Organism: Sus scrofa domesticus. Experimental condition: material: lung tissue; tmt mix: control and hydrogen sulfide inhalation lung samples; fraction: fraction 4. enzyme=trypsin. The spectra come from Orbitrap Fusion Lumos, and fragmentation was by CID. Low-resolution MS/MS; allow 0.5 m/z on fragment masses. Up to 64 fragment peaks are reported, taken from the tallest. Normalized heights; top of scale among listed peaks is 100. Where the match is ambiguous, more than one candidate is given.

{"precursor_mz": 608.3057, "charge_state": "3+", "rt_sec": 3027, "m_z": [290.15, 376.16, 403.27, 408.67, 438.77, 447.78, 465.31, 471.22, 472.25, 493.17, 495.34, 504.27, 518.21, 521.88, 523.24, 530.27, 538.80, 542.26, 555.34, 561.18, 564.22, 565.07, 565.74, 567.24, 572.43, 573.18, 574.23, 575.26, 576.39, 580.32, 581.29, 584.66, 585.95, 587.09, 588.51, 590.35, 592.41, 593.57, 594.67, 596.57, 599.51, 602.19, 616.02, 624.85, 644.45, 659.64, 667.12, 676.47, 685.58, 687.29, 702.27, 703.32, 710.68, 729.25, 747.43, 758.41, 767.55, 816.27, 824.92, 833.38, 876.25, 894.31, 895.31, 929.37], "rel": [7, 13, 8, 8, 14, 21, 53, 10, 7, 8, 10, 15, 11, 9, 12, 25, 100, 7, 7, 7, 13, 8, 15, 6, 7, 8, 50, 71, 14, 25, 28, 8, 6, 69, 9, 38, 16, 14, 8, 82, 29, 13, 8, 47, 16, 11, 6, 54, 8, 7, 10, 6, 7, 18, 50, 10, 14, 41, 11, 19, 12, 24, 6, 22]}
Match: (+229.16)-EITENLM(+15.99)ATGDLDR [99%]
Molecular formula: C72[13C]4H128N19[15N]O29S; Error: -1.6 ppm; Bonds covered: 11 of 13; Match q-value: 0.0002; Neutral mass: 1821.895 Da; Residues the ladder does not order: E1-T3
Fragment assignments: 538.80 [b7²⁺], 575.26 [y5], 676.47 [y12²⁺ or y6], 574.23 [b8²⁺], 747.43 [y7], 624.85 [b9²⁺], 816.27 [b5], 894.31 [y8], 929.37 [b6], 447.78 [y8²⁺], 644.45 [b10-H2O²⁺], 504.27 [y9²⁺], 767.55 [b12²⁺], 576.39 [y5 13C], 518.21 [y4], 824.92 [b13²⁺], 702.27 [b4], 758.41 [b12-H2O²⁺], 403.27 [y3], 573.18 [b3], 555.34 [b3-H2O], 561.18 [y10²⁺], 290.15 [y2], 895.31 [y8 13C]